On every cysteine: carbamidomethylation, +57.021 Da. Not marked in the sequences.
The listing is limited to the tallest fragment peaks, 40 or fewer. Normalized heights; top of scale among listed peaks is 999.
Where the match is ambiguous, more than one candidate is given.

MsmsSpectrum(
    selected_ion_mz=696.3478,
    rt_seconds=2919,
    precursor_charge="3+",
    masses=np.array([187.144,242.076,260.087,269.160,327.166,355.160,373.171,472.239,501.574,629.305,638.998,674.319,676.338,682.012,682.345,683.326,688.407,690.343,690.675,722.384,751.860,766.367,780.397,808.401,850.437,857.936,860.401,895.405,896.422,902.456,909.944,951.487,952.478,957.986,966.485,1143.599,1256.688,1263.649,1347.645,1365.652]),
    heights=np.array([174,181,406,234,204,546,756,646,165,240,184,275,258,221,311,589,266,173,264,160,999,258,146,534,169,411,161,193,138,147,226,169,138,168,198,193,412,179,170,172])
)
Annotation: 242.08 -> b2-18; 260.09 -> b2; 269.16 -> y2; 355.16 -> b3-18; 373.17 -> b3; 472.24 -> b4; 629.31 -> y5; 639.00 -> y17^3; 674.32 -> y12-18^2; 683.33 -> y12^2; 690.34 -> p-18^3; 690.68 -> p-17^3; 722.38 -> b6; 751.86 -> y13^2; 766.37 -> y6; 780.40 -> b14^2; 808.40 -> y14^2; 850.44 -> b8; 857.94 -> y15^2; 860.40 -> b15^2; 895.41 -> y7; 909.94 -> b16^2; 951.49 -> b9; 957.99 -> y17^2; 966.49 -> b17^2; 1347.65 -> y12-18; 1365.65 -> y12
Call: (+43.01)-ESIVLHGATLQEHTCVLH - almost certain
Chemical formula: C89H143N27O29S; Calculated monoisotopic mass: 2086.0266 Da; Intensity explained: 75%; Species: Homo sapiens; Order not fixed by the main ion series: G7-A8, L10-Q11

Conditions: The sample originates from Homo sapiens. Conditions of this sample: strain: BT-474; material: cultured breast cancer cells; extract: full proteome, hydrophilic strong anion exchange fractionation; fraction: 14. Peptides were fragmented with HCD.